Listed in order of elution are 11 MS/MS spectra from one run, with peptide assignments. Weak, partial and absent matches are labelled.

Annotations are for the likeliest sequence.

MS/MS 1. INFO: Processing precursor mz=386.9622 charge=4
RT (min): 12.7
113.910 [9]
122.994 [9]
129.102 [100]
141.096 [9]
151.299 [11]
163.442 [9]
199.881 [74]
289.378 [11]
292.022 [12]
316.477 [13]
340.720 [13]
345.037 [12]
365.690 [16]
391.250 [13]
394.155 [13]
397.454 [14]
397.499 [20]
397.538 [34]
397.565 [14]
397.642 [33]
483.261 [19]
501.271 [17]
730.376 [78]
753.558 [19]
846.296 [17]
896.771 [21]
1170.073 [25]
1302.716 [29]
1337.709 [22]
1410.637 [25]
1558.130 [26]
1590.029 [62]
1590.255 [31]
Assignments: 730.38 (y6+) | 365.69 (y6++) | 501.27 (b5+) | 129.10 (y1-H2O+) | 483.26 (b5-H2O+)
Likeliest peptide: KPSSTVSKPEQTQK
Match confidence: 0.60
Lower-ranked matches: other - 0.40

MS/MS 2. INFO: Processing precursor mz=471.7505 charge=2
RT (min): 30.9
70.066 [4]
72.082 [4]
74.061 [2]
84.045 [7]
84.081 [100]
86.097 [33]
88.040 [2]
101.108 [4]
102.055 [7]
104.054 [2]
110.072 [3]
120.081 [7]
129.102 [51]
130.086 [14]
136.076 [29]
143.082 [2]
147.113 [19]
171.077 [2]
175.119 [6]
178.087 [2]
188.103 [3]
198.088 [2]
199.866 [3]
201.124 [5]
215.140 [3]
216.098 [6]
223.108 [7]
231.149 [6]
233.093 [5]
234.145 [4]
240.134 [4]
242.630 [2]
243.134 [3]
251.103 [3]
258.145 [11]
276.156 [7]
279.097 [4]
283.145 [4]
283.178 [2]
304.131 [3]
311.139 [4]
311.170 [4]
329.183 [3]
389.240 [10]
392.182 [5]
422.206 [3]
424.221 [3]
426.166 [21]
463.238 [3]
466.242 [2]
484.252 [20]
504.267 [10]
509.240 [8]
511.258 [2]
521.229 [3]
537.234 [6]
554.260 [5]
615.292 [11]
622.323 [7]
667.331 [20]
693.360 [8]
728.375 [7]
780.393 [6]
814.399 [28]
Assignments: 147.11 (y1+) | 276.16 (y2+) | 389.24 (y3+) | 504.27 (y4+) | 667.33 (y5+) | 814.40 (y6+) | 554.26 (b4+) | 129.10 (y1-H2O+) | 130.09 (y1-NH3+) | 258.15 (y2-H2O+) | 422.21 (b3-NH3+) | 537.23 (b4-NH3+) | 101.11 (a1+) | 463.24 (precursor-NH3++) | 392.18 (int YDL) | 426.17 (int FYD) | 84.05 (Imm-E-H2O) | 84.08 (Imm-K-NH3) | 86.10 (Imm-L/I) | 88.04 (Imm-D) | 102.06 (Imm-E) | 120.08 (Imm-F) | 136.08 (Imm-Y)
Likeliest peptide: KFYDLEK
Match confidence: 0.99
Cleavages seen: 6 of 6 | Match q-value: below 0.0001 | From protein: Ribosomal silencing factor RsfS (rsfS, A0A0B7GYD0) | Position in protein: 98-104 | Order not fixed by the main ion series: none
Apparently also in the isolation window: YSALSGMSK, 2+, precursor 472.23. Ions: 234.15 (y2+) | 251.10 (b2+) | 509.24 (y5+) | 622.32 (y6+) | 693.36 (y7+) | 780.39 (y8+)

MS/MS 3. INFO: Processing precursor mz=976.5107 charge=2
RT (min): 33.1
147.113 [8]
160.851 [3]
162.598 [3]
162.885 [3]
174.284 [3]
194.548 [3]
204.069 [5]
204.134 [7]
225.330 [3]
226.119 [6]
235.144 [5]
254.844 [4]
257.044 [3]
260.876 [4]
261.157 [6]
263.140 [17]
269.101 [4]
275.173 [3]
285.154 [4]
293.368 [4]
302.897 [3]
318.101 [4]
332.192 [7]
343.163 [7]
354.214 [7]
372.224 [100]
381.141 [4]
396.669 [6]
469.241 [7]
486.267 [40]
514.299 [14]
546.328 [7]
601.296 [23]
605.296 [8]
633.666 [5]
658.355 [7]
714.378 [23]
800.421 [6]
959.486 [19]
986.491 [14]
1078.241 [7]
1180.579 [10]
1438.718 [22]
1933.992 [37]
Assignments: 147.11 (y1+) | 261.16 (y2+) | 332.19 (y3+) | 546.33 (y5+) | 1438.72 (y14+) | 514.30 (b5+) | 658.36 (b7+) | 800.42 (b9+) | 986.49 (b11+)
Likeliest peptide: KANSLGSAAADKYETLANK
Match confidence: 0.90
Cleavages seen: 8 of 18 | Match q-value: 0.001 | Order not fixed by the main ion series: K1-L5, G6-S7, A10-D11, K12-E14, T15-L16

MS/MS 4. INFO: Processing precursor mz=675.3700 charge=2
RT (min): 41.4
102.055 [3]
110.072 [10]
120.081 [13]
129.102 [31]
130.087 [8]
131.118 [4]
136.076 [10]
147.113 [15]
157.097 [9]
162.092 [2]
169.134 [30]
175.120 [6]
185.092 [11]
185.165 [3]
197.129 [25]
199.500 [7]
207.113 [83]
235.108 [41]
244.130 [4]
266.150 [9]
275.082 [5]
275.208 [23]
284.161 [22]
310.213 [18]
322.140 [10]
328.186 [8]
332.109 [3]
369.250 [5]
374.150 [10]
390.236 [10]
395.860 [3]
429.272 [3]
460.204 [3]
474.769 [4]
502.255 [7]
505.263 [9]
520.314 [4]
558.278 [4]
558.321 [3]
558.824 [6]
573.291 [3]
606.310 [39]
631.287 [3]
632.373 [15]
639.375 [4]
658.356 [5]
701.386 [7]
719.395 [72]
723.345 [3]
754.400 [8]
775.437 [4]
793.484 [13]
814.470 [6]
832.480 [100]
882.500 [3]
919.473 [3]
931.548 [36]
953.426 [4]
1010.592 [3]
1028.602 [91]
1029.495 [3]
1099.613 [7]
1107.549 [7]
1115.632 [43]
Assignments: 147.11 (y1+) | 275.21 (y2+) | 390.24 (y3+) | 505.26 (y4+) | 606.31 (y5+) | 719.40 (y6+) | 832.48 (y7+) | 931.55 (y8+) | 1028.60 (y9+) | 1115.63 (y10+) | 558.32 (y10++) | 235.11 (b2+) | 322.14 (b3+) | 129.10 (y1-H2O+) | 130.09 (y1-NH3+) | 701.39 (y6-H2O+) | 814.47 (y7-H2O+) | 1010.59 (y9-H2O+) | 207.11 (a2+) | 157.10 (int SP-CO) | 169.13 (int PV-CO) | 185.09 (int SP) | 197.13 (int PV) | 244.13 (int DK) | 266.15 (int SPV-H2O) | 284.16 (int SPV) | 310.21 (int PVI) | 332.11 (int TDD) | 460.20 (int TDDK) | 639.38 (int PVILTD) | 120.08 (Imm-F)
Likeliest peptide: SFSPVILTDDKK
Match confidence: 0.99
Cleavages seen: 10 of 11 | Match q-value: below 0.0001 | From protein: mannose-6-phosphate isomerase (manA, A0AAE6M811) | Position in protein: 307-318 | Order not fixed by the main ion series: S1-F2

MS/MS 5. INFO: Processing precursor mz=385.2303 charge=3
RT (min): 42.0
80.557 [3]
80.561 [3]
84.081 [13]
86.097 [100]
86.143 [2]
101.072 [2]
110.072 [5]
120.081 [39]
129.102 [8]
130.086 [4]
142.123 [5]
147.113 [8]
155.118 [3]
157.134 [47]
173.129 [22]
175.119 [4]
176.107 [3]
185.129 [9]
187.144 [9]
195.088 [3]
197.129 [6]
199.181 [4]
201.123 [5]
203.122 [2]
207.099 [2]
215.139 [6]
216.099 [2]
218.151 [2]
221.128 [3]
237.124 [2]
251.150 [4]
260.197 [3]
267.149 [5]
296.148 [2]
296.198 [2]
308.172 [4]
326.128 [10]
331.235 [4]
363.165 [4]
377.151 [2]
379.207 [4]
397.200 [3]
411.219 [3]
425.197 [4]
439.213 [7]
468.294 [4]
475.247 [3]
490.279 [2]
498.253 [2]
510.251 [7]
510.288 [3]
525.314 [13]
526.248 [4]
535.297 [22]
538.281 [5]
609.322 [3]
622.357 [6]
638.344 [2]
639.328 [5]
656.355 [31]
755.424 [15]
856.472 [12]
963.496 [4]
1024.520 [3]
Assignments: 147.11 (y1+) | 218.15 (y2+) | 331.24 (y3+) | 468.29 (y4+) | 525.31 (y5+) | 656.36 (y6+) | 755.42 (y7+) | 856.47 (y8+) | 185.13 (b2+) | 129.10 (y1-H2O+) | 130.09 (y1-NH3+) | 201.12 (y2-NH3+) | 639.33 (y6-NH3+) | 157.13 (a2+) | 187.14 (int IT-CO) | 195.09 (int GH) | 197.13 (int IT-H2O) | 215.14 (int IT) | 251.15 (int HL) | 308.17 (int GHL) | 326.13 (int MGH) | 379.21 (int GHLA) | 425.20 (int VMGH) | 439.21 (int MGHL) | 84.08 (Imm-K-NH3) | 86.10 (Imm-L/I) | 110.07 (Imm-H)
Likeliest peptide: AIITVMGHLAK
Match confidence: 0.99
Cleavages seen: 9 of 10 | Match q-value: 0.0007 | From protein: Methyl-accepting chemotaxis protein signaling domain protein (TPHV1_130083, A0A0B7GVS5) | Position in protein: 575-585 | Order not fixed by the main ion series: A1-I2

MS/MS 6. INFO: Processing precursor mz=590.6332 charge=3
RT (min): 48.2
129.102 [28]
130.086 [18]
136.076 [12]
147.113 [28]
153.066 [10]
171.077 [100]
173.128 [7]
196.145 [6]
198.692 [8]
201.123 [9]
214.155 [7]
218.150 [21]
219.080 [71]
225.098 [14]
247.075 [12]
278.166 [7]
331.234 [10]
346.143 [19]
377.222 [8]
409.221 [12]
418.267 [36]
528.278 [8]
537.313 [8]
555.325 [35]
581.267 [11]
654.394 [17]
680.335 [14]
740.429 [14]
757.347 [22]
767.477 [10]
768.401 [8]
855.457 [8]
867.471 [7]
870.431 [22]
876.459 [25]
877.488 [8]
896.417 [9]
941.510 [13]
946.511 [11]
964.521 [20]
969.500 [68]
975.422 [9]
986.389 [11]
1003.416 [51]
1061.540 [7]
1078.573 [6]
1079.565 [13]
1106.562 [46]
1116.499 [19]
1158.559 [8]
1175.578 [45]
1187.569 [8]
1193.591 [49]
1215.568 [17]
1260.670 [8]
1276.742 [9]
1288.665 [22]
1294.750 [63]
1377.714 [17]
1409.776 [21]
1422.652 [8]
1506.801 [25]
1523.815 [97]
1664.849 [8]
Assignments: 147.11 (y1+) | 218.15 (y2+) | 331.23 (y3+) | 418.27 (y4+) | 555.33 (y5+) | 278.17 (y5++) | 654.39 (y6+) | 767.48 (y7+) | 1294.75 (y11+) | 1409.78 (y12+) | 1523.82 (y13+) | 247.08 (b2+) | 1003.42 (b8+) | 1116.50 (b9+) | 1215.57 (b10+) | 129.10 (y1-H2O+) | 130.09 (y1-NH3+) | 201.12 (y2-NH3+) | 537.31 (y5-H2O+) | 1276.74 (y11-H2O+) | 1506.80 (y13-NH3+) | 986.39 (b8-NH3+) | 219.08 (a2+) | 975.42 (a8+) | 1187.57 (a10+) | 225.10 (int HS) | 409.22 (int HSLA) | 528.28 (int ERLE)
Likeliest peptide: DMNDERLEIVHSLAK
Match confidence: 0.99
Cleavages seen: 10 of 14 | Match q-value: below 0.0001 | From protein: Aspartate--ammonia ligase (asnA, A0AAE6IU00) | Position in protein: 72-86 | Order not fixed by the main ion series: D1-M2, E5-E8

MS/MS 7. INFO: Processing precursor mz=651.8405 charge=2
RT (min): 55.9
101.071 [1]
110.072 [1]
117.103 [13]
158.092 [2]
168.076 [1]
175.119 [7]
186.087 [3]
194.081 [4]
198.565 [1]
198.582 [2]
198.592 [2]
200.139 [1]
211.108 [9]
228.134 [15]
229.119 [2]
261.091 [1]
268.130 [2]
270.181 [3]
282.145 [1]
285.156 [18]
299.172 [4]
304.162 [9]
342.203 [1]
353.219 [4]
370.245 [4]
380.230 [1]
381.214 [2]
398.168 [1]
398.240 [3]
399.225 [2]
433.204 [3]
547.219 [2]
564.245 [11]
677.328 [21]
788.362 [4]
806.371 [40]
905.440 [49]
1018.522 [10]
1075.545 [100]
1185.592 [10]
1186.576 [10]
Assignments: 175.12 (y1+) | 304.16 (y2+) | 433.20 (y3+) | 564.25 (y4+) | 677.33 (y5+) | 806.37 (y6+) | 905.44 (y7+) | 1018.52 (y8+) | 1075.55 (y9+) | 228.13 (b2+) | 285.16 (b3+) | 398.24 (b4+) | 158.09 (y1-NH3+) | 547.22 (y4-NH3+) | 788.36 (y6-H2O+) | 1185.59 (y10-H2O+) | 1186.58 (y10-NH3+) | 211.11 (b2-NH3+) | 268.13 (b3-NH3+) | 380.23 (b4-H2O+) | 381.21 (b4-NH3+) | 200.14 (a2+) | 370.25 (a4+) | 186.09 (int QG) | 229.12 (int VE) | 261.09 (int ME) | 270.18 (int GLV) | 299.17 (int QGL) | 342.20 (int LVE) | 399.23 (int GLVE) | 101.07 (Imm-Q)
Likeliest peptide: VQGLVEIMEER
Match confidence: 0.99
Cleavages seen: 9 of 10 | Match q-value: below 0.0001 | From protein: 2-hydroxyacyl-CoA dehydratase subunit D (fldB, A0A0B7GS50) | Position in protein: 401-411 | Order not fixed by the main ion series: V1-Q2

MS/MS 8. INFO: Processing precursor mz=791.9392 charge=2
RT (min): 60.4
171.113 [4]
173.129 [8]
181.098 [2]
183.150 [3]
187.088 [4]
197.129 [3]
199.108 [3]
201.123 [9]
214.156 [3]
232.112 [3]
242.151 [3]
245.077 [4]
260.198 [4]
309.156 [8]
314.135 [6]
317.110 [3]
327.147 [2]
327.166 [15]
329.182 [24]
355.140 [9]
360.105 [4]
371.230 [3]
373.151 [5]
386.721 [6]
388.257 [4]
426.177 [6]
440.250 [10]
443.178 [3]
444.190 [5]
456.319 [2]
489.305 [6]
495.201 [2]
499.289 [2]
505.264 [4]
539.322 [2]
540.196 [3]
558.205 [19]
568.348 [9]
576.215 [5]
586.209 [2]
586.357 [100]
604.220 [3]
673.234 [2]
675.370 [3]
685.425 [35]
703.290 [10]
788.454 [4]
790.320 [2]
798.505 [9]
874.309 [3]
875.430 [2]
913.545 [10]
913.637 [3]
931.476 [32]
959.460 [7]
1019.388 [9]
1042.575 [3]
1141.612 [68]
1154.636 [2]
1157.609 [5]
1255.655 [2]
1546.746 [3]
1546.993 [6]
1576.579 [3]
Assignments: 505.26 (y4+) | 931.48 (y8+) | 1141.61 (y10+) | 201.12 (b2+) | 329.18 (b3+) | 539.32 (b5+) | 173.13 (a2+)
Likeliest peptide: SIQIPIPSLETQEK
Match confidence: 0.90
Cleavages seen: 6 of 13 | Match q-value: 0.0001 | From protein: Restriction endonuclease subunit S (FUT82_15325, A0AAE6IWD1) | Position in protein: 136-149 | Order not fixed by the main ion series: S1-I2, P7-E10, T11-K14
Apparently also in the isolation window: EGWAC(+57.02)VSNDPTDEDIVPTQLK, 3+, precursor 792.03. Ions: 260.20 (y2+) | 373.15 (b3+) | 388.26 (y3+) | 444.19 (b4+) | 489.31 (y4+) | 586.36 (y5+) | 604.22 (b5+) | 685.43 (y6+) | 703.29 (b6+) | 790.32 (b7+) | 798.51 (y7+) | 1019.39 (b9+) | 1042.58 (y9+) | 1157.61 (y10+)

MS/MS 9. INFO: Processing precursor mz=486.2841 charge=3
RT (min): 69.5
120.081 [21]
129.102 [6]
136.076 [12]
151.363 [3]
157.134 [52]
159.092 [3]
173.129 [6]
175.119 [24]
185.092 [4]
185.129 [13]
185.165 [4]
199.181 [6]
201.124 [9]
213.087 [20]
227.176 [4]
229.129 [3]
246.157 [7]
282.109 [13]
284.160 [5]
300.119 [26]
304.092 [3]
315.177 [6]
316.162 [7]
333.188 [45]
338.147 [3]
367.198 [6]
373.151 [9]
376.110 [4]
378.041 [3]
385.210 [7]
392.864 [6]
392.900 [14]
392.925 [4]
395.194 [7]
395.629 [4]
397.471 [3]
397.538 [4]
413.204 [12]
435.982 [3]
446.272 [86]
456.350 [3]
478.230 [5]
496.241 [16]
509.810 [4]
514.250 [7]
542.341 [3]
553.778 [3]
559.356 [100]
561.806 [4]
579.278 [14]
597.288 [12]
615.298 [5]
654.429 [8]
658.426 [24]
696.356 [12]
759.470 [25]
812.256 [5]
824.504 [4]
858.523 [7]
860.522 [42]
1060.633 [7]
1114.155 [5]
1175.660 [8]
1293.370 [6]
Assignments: 175.12 (y1+) | 246.16 (y2+) | 333.19 (y3+) | 446.27 (y4+) | 559.36 (y5+) | 658.43 (y6+) | 759.47 (y7+) | 860.52 (y8+) | 1060.63 (y10+) | 1175.66 (y11+) | 185.13 (b2+) | 229.13 (y2-NH3+) | 315.18 (y3-H2O+) | 316.16 (y3-NH3+) | 157.13 (a2+) | 173.13 (int SL-CO) | 185.09 (int PD-CO) | 199.18 (int LL-CO) | 201.12 (int SL) | 213.09 (int PD) | 227.18 (int LL) | 282.11 (int PDS-H2O) | 300.12 (int PDS) | 413.20 (int LPDS) | 514.25 (int PDSLT) | 615.30 (int PDSLTT)
Likeliest peptide: ALPDSLTTVLLSAR
Match confidence: 0.99
Cleavages seen: 11 of 13 | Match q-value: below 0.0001 | From protein: V-type ATP synthase subunit I (atpI, A0A0B7GQ65) | Position in protein: 145-158 | Order not fixed by the main ion series: A1-L2, S5-L6

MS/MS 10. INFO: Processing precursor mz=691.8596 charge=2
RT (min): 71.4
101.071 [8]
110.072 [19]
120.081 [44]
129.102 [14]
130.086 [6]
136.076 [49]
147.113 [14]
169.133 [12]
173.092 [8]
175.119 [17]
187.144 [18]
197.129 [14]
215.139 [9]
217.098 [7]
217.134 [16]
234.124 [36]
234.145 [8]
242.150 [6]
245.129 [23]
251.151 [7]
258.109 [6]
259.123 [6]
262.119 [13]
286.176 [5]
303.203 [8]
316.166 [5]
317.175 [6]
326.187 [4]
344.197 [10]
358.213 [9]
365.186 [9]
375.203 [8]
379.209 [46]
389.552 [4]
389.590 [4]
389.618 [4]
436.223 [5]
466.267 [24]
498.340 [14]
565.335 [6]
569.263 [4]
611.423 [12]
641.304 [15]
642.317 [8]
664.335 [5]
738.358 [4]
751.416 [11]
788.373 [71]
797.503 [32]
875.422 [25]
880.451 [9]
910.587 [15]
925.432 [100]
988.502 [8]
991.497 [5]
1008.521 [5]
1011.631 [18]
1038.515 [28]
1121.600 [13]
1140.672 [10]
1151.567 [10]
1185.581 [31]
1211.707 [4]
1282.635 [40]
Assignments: 147.11 (y1+) | 303.20 (y3+) | 466.27 (y4+) | 565.34 (y5+) | 751.42 (y6+) | 880.45 (y7+) | 1008.52 (y8+) | 1121.60 (y9+) | 262.12 (b2+) | 375.20 (b3+) | 129.10 (y1-H2O+) | 130.09 (y1-NH3+) | 286.18 (y3-NH3+) | 991.50 (y8-NH3+) | 234.12 (a2+) | 101.07 (Imm-Q) | 120.08 (Imm-F) | 136.08 (Imm-Y)
Likeliest peptide: NFLQEWVYGVK
Match confidence: 0.99
Cleavages seen: 8 of 10 | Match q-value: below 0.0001 | Order not fixed by the main ion series: N1-F2, G9-V10
Apparently also in the isolation window: TAAETLWLPIIR, 2+, precursor 692.40. Ions: 173.09 (b2+) | 175.12 (y1+) | 498.34 (y4+) | 611.42 (y5+) | 797.50 (y6+) | 910.59 (y7+) | 1011.63 (y8+) | 1140.67 (y9+)

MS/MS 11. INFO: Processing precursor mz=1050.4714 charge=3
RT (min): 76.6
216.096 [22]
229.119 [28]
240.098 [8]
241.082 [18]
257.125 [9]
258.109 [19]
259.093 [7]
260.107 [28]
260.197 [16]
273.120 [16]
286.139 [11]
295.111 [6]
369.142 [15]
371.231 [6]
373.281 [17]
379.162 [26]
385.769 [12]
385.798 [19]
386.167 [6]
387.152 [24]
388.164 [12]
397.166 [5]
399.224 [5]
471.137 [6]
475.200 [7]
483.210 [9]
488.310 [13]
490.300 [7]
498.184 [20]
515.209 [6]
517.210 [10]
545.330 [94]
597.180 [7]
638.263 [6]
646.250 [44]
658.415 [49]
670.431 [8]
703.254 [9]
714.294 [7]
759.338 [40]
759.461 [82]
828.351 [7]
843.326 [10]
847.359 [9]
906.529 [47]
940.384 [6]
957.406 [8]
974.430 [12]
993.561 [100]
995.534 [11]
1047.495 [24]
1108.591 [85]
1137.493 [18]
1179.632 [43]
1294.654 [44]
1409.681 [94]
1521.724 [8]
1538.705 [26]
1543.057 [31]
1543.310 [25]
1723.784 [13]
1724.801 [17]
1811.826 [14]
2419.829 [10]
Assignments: 260.20 (y2+) | 373.28 (y3+) | 488.31 (y4+) | 545.33 (y5+) | 658.42 (y6+) | 759.46 (y7+) | 906.53 (y8+) | 993.56 (y9+) | 1108.59 (y10+) | 1179.63 (y11+) | 1294.65 (y12+) | 1409.68 (y13+) | 260.11 (b2+) | 388.16 (b3+) | 517.21 (b4+) | 646.25 (b5+) | 759.34 (b6+) | 974.43 (b8+) | 1137.49 (b9+) | 371.23 (y7-H2O++) | 828.35 (b7-H2O+) | 957.41 (b8-NH3+) | 229.12 (int DL) | 240.10 (int QE-H2O) | 241.08 (int EE-H2O) | 257.13 (int QQ) | 258.11 (int QE) | 259.09 (int EE) | 273.12 (int SGQ) | 286.14 (int LGD) | 295.11 (int YM) | 369.14 (int QEE-H2O) | 379.16 (int SQY) | 386.17 (int QQE) | 387.15 (int QEE) | 399.22 (int LGDL) | 515.21 (int QQEE)
Likeliest peptide: MQQEEISQYMASGQEDDADSFTLGDLLK
Match confidence: 0.99
Cleavages seen: 19 of 27 | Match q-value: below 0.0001 | From protein: Cytidylate kinase (rpsA, A0A0B7GP67) | Position in protein: 771-798 | Order not fixed by the main ion series: M1-Q2, S7-Q8, M10-E15, L27-K28

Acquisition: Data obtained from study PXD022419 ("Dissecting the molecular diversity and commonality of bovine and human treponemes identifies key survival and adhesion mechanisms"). For digestion, trypsin was used. The experiment used Q Exactive as its mass spectrometer.